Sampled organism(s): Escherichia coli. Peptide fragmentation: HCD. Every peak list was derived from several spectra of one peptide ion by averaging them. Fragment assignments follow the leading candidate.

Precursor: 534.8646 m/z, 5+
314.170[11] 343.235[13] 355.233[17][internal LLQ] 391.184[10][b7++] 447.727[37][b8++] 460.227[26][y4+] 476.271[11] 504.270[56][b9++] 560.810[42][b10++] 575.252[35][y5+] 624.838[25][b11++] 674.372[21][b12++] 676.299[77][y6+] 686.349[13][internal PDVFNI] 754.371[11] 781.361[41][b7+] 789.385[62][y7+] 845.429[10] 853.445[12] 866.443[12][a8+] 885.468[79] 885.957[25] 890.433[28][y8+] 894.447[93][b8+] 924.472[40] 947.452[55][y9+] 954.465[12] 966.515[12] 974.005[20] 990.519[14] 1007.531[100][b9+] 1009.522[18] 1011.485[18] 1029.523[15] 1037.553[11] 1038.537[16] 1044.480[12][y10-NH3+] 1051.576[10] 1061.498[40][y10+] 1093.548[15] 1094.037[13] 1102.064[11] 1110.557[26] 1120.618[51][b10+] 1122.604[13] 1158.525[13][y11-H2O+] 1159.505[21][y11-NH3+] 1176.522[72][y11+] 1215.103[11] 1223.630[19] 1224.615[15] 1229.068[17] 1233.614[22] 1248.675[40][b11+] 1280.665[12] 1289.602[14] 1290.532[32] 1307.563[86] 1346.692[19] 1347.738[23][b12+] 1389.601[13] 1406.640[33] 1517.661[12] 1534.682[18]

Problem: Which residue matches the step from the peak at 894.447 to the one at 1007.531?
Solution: The spacing comes out at 113.084. That corresponds to leucine or isoleucine (L/I), residue mass 113.084.

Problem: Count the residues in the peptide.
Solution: It contains 24 residues.

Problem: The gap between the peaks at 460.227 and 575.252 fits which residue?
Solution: The distance between the peaks is 115.025, which fits the residue mass of aspartate (D), 115.027.

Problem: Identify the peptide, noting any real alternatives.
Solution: AHPDVFNILLQVM[Oxidation]DNGTLTDNNGR
Confidence: near certain

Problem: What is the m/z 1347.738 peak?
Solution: m/z 1347.738 represents b12+, namely the first 12 residues (AHPDVFNILLQV), charge 1+.

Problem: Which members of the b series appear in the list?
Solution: b7, b8, b9, b10, b11 and b12.

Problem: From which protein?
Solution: ATP-dependent Clp protease ATP-binding subunit ClpA (clpA, P0ABH9), residues 569 to 592.